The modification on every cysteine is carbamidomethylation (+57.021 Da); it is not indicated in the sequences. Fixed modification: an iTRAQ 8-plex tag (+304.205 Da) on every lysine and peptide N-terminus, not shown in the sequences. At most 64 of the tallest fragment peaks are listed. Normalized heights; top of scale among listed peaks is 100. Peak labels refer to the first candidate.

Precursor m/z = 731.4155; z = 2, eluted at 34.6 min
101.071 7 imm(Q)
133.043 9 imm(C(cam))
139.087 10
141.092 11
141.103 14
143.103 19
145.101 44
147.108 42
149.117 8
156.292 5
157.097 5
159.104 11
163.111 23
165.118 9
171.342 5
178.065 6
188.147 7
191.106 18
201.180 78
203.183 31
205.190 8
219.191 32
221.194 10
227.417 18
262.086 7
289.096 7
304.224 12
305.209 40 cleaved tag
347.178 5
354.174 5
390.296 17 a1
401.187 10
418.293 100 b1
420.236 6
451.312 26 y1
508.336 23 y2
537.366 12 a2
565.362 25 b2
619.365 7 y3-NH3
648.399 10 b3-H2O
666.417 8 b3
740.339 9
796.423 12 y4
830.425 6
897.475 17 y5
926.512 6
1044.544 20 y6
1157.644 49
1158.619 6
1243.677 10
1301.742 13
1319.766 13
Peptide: IFTCQGK
Confidence: probable
Elemental formula: C51[13C]14H108N16[15N]2O17S
Monoisotopic mass: 1460.8271 Da
Precursor error: -7.3 ppm
Bond coverage: 5 of 6
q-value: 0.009
Observed mass: 1460.816 Da

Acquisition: The material is from Capra hircus. Recorded for this sample: strain: Anhui white goat; material: ovary; itraq mix: prepubertal and pubertal ovaries. Protease used: trypsin. Acquisition was done on Q Exactive HF.